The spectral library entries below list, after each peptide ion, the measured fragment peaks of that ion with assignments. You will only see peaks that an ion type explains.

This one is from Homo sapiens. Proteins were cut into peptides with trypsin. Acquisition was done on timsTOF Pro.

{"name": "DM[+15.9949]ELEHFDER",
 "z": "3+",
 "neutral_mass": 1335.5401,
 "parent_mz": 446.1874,
 "data": [[304.162, 48, "y2"], [352.159, 8, "y5^2"], [400.160, 8, "internal HFD"], [416.689, 16, "y6^2"], [419.189, 43, "y3"], [473.224, 19, "y7^2"], [527.265, 9, "internal LEHF"], [528.744, 32, "y8-H2O^2"], [537.751, 11, "y8^2"], [566.258, 100, "y4"], [703.318, 24, "y5"], [832.357, 24, "y6"]]}
Estimated confidence: 99%

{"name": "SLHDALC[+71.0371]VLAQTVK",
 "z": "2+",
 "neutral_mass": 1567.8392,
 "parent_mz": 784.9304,
 "data": [[338.189, 31, "b3"], [347.230, 19, "y3"], [453.214, 17, "b4"], [475.289, 16, "y4"], [524.249, 43, "b5"], [546.328, 47, "y5"], [637.331, 50, "b6"], [653.837, 19, "b12-NH3^2"], [659.417, 10, "y6"], [662.338, 11, "b12^2"], [684.874, 100, "y12^2"], [758.473, 28, "y7"], [811.377, 38, "b7"], [910.440, 16, "b8"], [932.525, 31, "y8"], [1023.532, 9, "b9"], [1045.604, 12, "y9"], [1116.637, 26, "y10"], [1231.670, 29, "y11"]]}
Estimated confidence: 99%